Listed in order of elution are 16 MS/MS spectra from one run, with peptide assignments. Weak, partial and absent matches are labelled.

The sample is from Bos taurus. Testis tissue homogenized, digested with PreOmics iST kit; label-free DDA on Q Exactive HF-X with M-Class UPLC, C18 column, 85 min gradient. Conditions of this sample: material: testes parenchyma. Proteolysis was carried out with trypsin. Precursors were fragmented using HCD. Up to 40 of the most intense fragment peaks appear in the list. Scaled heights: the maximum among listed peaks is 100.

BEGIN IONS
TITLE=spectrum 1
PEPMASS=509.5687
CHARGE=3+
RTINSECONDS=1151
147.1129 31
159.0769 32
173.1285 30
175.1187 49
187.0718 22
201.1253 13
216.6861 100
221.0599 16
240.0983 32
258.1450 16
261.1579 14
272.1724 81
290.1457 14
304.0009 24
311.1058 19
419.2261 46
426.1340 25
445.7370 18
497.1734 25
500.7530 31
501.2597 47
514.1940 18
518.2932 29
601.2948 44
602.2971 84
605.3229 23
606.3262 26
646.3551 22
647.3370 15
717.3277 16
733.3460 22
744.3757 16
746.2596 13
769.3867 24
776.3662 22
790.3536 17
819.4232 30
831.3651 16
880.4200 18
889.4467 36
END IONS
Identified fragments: 147.1129 is y1 +K, 261.1579 is y2 +N, 419.2261 is y4 +GT, 518.2932 is y5 +V, 646.3551 is y6 +Q, 311.1058 is b2 +M[Oxidation]Y, 426.1340 is b3 +D, 497.1734 is b4 +A, 501.2597 is y5-NH3, 258.1450 is VGT internal
Sequence: M[Oxidation]YDAQQQQVGTNK
Reliability: high
Other contenders: nothing close
Molecular formula: C62H99N19O24S
Precursor error: +0.8 ppm
Source protein: Prolow-density lipoprotein receptor-related protein 1 (LRP1, E1BGJ0)
Neutral mass: 1525.684 Da

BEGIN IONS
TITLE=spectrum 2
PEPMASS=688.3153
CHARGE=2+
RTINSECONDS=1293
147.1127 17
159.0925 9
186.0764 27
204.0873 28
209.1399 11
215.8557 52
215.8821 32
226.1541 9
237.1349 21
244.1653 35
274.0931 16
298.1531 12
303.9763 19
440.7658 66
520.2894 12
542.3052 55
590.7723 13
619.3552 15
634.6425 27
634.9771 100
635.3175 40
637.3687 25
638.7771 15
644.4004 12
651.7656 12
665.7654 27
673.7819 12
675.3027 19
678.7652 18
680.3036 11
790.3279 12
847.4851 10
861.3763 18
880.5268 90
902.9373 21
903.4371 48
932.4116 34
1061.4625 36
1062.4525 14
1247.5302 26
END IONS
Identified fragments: 675.3027 is y6, 790.3279 is y7 +D, 861.3763 is y8 +A, 932.4116 is y9 +A, 1061.4625 is y10 +E, 1247.5302 is y11 +W, 298.1531 is b2-NH3, 159.0925 is immonium W
Sequence: KWEAADNAEGER
Reliability: high
Other contenders: nothing close
Molecular formula: C57H86N18O22
Precursor error: -0.3 ppm
Neutral mass: 1374.616 Da

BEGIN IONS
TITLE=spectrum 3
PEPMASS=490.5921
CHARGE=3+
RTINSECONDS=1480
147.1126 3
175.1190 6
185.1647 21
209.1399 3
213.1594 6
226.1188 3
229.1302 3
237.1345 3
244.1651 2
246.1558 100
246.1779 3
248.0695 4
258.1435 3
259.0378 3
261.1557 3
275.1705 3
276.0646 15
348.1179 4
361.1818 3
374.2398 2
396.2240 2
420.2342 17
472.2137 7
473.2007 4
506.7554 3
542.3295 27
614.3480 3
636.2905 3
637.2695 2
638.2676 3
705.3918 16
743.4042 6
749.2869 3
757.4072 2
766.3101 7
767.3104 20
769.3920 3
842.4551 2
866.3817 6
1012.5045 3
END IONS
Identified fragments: 147.1126 is y1 +K, 1012.5045 is y9, 506.7554 is y9^2+, 258.1435 is b3 +IGS, 769.3920 is y7-H2O
Sequence: IGSSLPQDNDAPKK
Reliability: low
Other contenders: nothing close
Neutral mass: 1468.754 Da

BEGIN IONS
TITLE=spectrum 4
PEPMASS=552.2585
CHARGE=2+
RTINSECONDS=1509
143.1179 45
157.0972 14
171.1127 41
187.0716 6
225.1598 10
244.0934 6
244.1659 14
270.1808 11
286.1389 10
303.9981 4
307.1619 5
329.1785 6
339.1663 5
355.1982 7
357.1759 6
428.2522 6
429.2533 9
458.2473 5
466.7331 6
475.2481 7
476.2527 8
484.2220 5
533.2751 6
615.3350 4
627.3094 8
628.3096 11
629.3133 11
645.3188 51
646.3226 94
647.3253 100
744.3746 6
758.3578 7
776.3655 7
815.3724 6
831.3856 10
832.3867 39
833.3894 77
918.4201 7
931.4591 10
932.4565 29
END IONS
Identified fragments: 244.1659 is y2 +PK, 615.3350 is y5 +ELE, 744.3746 is y6 +E, 355.1982 is y3-H2O
Sequence: ETEEELEPK
Reliability: fairly high
Other contenders: nothing close
Molecular formula: C46H74N10O21
Precursor error: -0.5 ppm
Source protein: Nucleotide exchange factor SIL1 (SIL1, Q32KV6)
Neutral mass: 1102.502 Da

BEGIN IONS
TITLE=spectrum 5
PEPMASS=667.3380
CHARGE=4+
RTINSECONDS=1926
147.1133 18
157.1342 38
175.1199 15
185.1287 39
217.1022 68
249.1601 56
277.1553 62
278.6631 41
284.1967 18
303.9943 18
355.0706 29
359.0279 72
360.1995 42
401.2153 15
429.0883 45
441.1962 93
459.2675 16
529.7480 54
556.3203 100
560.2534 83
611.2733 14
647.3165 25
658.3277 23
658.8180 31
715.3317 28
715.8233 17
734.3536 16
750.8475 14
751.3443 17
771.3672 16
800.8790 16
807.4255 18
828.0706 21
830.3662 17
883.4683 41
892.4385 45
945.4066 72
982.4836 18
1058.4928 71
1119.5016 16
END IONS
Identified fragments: 175.1199 is y1 +R, 360.1995 is y4 +GGA, 459.2675 is y5 +V, 556.3203 is y6 +P, 278.6631 is y6^2+, 883.4683 is y9 +PTE, 771.3672 is y21^3+, 828.0706 is y23^3+ +VA, 185.1287 is b2 +AL, 284.1967 is b3 +V, 892.4385 is b16^2+, 982.4836 is b18-H2O^2+, 157.1342 is a2
Sequence: ALVAPHVNNHHNHQVDPTEPVGGAR
Reliability: fairly high
Other contenders: nothing close
Molecular formula: C114H176N40O35
Precursor error: +0.3 ppm
Source protein: Paternally expressed 10 (PEG10, A0AAA9TQR4)
Neutral mass: 2665.323 Da

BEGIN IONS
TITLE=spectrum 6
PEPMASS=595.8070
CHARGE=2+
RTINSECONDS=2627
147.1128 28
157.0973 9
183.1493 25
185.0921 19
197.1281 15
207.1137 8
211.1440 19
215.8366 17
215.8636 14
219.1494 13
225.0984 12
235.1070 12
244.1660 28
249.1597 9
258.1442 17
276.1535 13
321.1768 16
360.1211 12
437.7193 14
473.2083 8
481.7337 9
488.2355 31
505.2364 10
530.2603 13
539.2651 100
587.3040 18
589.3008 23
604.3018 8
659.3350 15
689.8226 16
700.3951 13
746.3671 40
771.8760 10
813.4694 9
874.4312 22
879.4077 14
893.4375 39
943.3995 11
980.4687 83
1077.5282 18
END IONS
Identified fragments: 147.1128 is y1 +K, 244.1660 is y2 +P, 659.3350 is y6, 746.3671 is y7 +S, 893.4375 is y8 +F, 980.4687 is y9 +S, 1077.5282 is y10 +P, 539.2651 is y10^2+, 211.1440 is b2 +LP, 589.3008 is b6, 481.7337 is y9-H2O^2+, 530.2603 is y10-H2O^2+, 183.1493 is a2, 157.0973 is PS-CO internal, 185.0921 is PS internal, 207.1137 is SF-CO internal, 235.1070 is SF internal
Sequence: LPSFSGQETPK
Reliability: high
Other contenders: nothing close
Molecular formula: C53H83N13O18
Precursor error: +1.3 ppm
Source protein: MAP7 domain containing 2 (MAP7D2, A0AAA9SFZ5)
Neutral mass: 1189.599 Da

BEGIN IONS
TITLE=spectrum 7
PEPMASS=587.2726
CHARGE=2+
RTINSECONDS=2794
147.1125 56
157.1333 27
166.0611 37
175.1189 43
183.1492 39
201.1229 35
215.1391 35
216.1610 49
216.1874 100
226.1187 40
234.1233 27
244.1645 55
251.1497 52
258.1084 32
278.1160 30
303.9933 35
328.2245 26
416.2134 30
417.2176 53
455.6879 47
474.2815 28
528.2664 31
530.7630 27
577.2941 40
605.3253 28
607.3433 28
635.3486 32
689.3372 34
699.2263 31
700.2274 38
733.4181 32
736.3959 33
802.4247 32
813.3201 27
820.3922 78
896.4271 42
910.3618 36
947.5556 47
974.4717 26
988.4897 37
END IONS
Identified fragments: 147.1125 is y1 +K, 635.3486 is y6, 736.3959 is y7 +T, 896.4271 is y8 +C[Carbamidomethyl], 278.1160 is b2 +YN
Sequence: YNC[Carbamidomethyl]TGLNFGK
Reliability: fairly high
Other contenders: nothing close
Molecular formula: C51H76N14O16S
Precursor error: +1.9 ppm
Source protein: Thioredoxin-related transmembrane protein 2 (TMX2, Q2TBU2)
Neutral mass: 1172.531 Da

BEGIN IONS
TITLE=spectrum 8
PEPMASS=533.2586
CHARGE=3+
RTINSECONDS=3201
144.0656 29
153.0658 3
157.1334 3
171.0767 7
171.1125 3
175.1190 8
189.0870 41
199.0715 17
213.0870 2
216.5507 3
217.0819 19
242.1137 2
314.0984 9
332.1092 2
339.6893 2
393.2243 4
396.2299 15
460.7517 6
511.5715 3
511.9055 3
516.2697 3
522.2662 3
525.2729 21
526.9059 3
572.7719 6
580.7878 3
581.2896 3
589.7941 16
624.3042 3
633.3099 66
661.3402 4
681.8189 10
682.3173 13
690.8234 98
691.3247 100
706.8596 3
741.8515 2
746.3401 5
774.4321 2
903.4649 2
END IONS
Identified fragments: 175.1190 is y1 +R, 572.7719 is y10^2+, 171.1125 is b2 +LG
Sequence: LGAPDPEFDLHGSSR
Reliability: low
Other contenders: nothing close
Neutral mass: 1596.754 Da

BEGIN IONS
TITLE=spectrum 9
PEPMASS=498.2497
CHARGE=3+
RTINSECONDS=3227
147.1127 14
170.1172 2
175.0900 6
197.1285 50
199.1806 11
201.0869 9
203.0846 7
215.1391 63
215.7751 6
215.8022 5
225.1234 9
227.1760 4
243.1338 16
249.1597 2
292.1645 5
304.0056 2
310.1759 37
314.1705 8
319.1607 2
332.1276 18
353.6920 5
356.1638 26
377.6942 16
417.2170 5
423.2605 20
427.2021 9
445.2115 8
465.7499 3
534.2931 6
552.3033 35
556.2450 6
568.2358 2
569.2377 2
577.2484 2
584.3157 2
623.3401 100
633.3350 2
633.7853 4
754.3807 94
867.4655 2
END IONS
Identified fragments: 147.1127 is y1 +K, 319.1607 is y3 +GD, 633.3350 is y5 +WK, 577.2484 is y9^2+, 633.7853 is y10^2+ +I, 227.1760 is b2 +LL, 568.2358 is y9-H2O^2+, 199.1806 is a2
Sequence: LLIEM[Oxidation]EDWKGDK
Reliability: fairly high
Other contenders: nothing close
Molecular formula: C66H105N15O22S
Precursor error: -0.4 ppm
Source protein: Fibrinogen beta chain (FGB, P02676)
Neutral mass: 1491.727 Da
Likely interfering peptide: EIMAEIYK (2+, m/z 498.76): 243.1338 is b2, 310.1759 is y2, 423.2605 is y3, 445.2115 is b4, 552.3033 is y4, 623.3401 is y5, 754.3807 is y6, 867.4655 is y7

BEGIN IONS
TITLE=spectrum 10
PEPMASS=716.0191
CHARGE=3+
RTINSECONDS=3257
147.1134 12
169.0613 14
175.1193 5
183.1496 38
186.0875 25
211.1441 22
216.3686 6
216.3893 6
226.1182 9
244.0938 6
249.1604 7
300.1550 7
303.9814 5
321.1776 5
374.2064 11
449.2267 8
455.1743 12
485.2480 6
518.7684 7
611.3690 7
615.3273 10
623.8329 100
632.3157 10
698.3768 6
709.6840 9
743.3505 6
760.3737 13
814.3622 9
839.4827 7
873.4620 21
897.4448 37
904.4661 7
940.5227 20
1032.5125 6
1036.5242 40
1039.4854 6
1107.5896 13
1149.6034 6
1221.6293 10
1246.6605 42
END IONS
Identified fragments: 175.1193 is y1 +R, 897.4448 is y9, 449.2267 is y9^2+, 1107.5896 is y11 +PL, 244.0938 is b2 +QD, 814.3622 is b8
Sequence: QDPLSSGEPQPLPSSPGAEPR
Reliability: fairly high
Other contenders: nothing close
Molecular formula: C91H144N26O34
Precursor error: +0.8 ppm
Source protein: DNA replication licensing factor MCM4 (MCM4, A0AAA9S1P6)
Neutral mass: 2145.035 Da

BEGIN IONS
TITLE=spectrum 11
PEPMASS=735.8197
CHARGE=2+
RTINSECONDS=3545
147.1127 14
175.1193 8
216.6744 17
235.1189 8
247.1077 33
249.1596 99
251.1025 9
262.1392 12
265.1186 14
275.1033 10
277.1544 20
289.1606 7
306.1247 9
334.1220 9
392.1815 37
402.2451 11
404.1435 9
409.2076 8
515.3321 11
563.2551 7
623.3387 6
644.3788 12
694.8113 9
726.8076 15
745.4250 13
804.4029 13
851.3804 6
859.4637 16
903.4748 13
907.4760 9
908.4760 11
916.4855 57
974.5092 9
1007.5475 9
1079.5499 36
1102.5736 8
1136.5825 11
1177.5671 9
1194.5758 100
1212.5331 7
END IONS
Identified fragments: 147.1127 is y1 +K, 262.1392 is y2 +D, 851.3804 is y7, 726.8076 is prec-H2O^2+
Sequence: QMSC[Carbamidomethyl]LM[Oxidation]EALEDK
Reliability: fairly high
Other contenders: nothing close
Molecular formula: C58H99N15O23S3
Precursor error: +3.3 ppm
Source protein: Golgi apparatus protein 1 (GLG1, A0AAA9SE43)
Neutral mass: 1469.625 Da

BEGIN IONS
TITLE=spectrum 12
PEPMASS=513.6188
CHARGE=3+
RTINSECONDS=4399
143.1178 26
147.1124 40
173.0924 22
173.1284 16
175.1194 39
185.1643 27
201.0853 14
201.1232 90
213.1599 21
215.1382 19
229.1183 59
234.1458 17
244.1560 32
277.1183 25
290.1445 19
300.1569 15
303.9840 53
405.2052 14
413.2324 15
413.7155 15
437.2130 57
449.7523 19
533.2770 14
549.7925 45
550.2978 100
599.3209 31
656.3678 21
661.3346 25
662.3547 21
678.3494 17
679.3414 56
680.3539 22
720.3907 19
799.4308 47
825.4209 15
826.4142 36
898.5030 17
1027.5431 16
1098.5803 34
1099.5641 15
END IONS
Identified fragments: 147.1124 is y1 +K, 799.4308 is y7, 898.5030 is y8 +V, 449.7523 is y8^2+, 1027.5431 is y9 +E, 1098.5803 is y10 +A, 549.7925 is y10^2+, 720.3907 is y13^2+ +EIV, 229.1183 is b2 +VE, 201.1232 is a2, 300.1569 is VAE internal, 437.2130 is AEVH internal
Sequence: VEIVAEVHVSTVEK
Reliability: high
Other contenders: nothing close
Molecular formula: C68H115N17O23
Precursor error: -0.4 ppm
Source protein: A-kinase anchoring protein 12 (AKAP12, A0A3Q1MSB2)
Neutral mass: 1537.835 Da

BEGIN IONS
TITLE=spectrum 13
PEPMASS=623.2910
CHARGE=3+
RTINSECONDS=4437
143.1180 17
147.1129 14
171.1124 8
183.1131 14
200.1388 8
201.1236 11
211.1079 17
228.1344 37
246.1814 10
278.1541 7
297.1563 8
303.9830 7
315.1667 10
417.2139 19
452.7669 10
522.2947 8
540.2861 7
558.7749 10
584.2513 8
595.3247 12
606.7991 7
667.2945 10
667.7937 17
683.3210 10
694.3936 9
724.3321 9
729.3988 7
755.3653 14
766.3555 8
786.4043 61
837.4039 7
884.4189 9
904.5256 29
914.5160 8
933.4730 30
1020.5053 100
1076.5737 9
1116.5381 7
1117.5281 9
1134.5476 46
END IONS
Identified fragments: 147.1129 is y1 +K, 278.1541 is y2 +M, 540.2861 is y4 +YV, 884.4189 is y7 +ESQ, 584.2513 is b5, 683.3210 is b6 +V, 211.1079 is b2-H2O, 766.3555 is b7-H2O, 201.1236 is a2
Sequence: DLSHMVTAEESQYVMK
Reliability: fairly high
Other contenders: nothing close
Molecular formula: C79H126N20O28S2
Precursor error: +1.1 ppm
Source protein: Serpin family I member 1 (SERPINI1, E1BCA5)
Neutral mass: 1866.851 Da
Likely interfering peptide: GIGDPLVSVYAR (2+, m/z 623.84): 171.1124 is b2, 228.1344 is b3, 595.3247 is y5, 694.3936 is y6, 904.5256 is y8, 1076.5737 is y10

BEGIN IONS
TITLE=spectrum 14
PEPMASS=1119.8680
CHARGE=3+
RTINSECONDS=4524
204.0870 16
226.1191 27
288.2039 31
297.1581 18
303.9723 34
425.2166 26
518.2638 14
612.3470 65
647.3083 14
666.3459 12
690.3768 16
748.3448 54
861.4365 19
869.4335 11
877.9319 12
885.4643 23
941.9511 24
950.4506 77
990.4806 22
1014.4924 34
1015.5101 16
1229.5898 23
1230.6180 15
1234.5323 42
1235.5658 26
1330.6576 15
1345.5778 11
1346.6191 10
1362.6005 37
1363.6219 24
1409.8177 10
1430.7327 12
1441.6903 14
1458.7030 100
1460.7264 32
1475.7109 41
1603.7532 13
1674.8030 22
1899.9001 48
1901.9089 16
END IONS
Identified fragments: 288.2039 is y2 +LR, 518.2638 is y4 +DD, 647.3083 is y5 +E, 748.3448 is y6 +T, 861.4365 is y7 +I, 990.4806 is y8 +E, 1234.5323 is y10 +DE, 1362.6005 is y11 +Q, 1475.7109 is y12 +L, 1603.7532 is y13 +Q, 1674.8030 is y14 +A, 1899.9001 is y16 +PQ, 950.4506 is y16^2+, 612.3470 is b5, 885.4643 is b7 +SW, 1014.4924 is b8 +E, 1229.5898 is b10 +SQ, 1330.6576 is b11 +T, 1458.7030 is b12 +Q, 877.9319 is b15^2+ +PQA, 941.9511 is b16^2+ +Q, 1345.5778 is y11-NH3, 1441.6903 is b12-NH3, 226.1191 is QP internal, 297.1581 is PQA internal, 425.2166 is QPQA internal
Sequence: ERNLVSWESQTQPQAQLQDEEITEDDLR
Reliability: high
Other contenders: nothing close
Molecular formula: C140H221N41O55
Precursor error: +1.9 ppm
Source protein: Syntaxin-7 (STX7, Q3ZBT5)
Neutral mass: 3356.582 Da

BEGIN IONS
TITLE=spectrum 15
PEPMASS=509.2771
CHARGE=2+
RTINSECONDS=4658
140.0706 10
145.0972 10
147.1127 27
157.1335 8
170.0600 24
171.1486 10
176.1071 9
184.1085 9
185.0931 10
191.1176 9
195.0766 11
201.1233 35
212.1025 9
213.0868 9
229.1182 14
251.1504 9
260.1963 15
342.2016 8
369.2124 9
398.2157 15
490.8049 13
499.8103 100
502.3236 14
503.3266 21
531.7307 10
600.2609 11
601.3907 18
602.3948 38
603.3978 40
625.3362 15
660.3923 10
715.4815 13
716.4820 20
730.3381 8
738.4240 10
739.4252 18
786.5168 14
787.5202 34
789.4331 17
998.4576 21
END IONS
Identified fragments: 147.1127 is y1 +K, 660.3923 is y6, 789.4331 is y7 +E, 229.1182 is b2 +DL, 201.1233 is a2
Sequence: DLEALLTDK
Reliability: fairly high
Other contenders: nothing close
Molecular formula: C44H76N10O17
Precursor error: +0.6 ppm
Source protein: PGM5 protein (PGM5, A6QNJ7)
Neutral mass: 1016.540 Da

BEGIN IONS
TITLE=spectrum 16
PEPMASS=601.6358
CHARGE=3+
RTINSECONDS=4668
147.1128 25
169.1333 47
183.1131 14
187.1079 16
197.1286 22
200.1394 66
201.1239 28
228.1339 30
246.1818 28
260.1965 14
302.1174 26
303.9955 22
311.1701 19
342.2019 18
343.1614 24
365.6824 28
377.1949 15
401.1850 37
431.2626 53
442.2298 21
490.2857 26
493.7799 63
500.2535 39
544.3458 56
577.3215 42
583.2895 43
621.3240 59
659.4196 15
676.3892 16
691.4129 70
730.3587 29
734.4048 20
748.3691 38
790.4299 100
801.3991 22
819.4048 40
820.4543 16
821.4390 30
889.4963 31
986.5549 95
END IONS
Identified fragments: 377.1949 is y3 +MAR, 490.2857 is y4 +L, 621.3240 is y5 +M, 311.1701 is y5^2+, 734.4048 is y6 +I, 821.4390 is y7 +S, 187.1079 is b2 +SV
Sequence: SVHYPPETASIMLMAR
Reliability: fairly high
Other contenders: nothing close
Molecular formula: C79H127N21O23S2
Precursor error: +0.0 ppm
Source protein: Protein-lysine N-trimethyltransferase SMYD5 (SMYD5, A1L522)
Neutral mass: 1801.886 Da